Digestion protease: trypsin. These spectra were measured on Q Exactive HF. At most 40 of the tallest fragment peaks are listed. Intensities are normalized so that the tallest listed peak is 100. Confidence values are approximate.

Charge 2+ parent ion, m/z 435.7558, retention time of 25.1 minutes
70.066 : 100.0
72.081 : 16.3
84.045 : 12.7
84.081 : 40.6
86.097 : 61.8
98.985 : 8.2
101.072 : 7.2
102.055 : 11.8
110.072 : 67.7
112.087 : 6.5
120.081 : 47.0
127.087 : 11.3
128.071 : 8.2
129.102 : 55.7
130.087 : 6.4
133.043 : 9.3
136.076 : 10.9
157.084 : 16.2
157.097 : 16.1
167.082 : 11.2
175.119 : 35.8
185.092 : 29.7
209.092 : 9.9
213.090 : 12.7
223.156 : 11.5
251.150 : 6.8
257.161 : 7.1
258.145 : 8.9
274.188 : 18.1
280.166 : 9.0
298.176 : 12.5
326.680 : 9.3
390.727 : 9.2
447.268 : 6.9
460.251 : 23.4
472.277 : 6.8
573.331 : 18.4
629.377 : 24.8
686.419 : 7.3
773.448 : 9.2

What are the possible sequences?
PSIIGQQK
P(correct): 99%
Not ruled out: -

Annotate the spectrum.
m/z 70.066: immonium P
m/z 84.045: immonium Q-NH3
m/z 84.081: immonium K-NH3
m/z 86.097: immonium L/I
m/z 101.072: immonium Q
m/z 129.102: y1-H2O
m/z 130.087: y1-NH3
m/z 157.097: a2
m/z 167.082: b2-H2O
m/z 185.092: b2
m/z 257.161: y2-H2O
m/z 258.145: y2-NH3
m/z 280.166: b3-H2O
m/z 298.176: b3
m/z 460.251: y4
m/z 573.331: y5
m/z 686.419: y6
m/z 773.448: y7

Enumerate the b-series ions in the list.
b2 and b3.

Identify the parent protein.
Glycolipid transfer protein domain-containing protein (DPMN_009074, A0A9D4MZL8), residues 2 to 9.

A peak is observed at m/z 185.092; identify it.
The annotation at m/z 185.092 is b2, which stands for the first 2 residues (PS), charge 1+.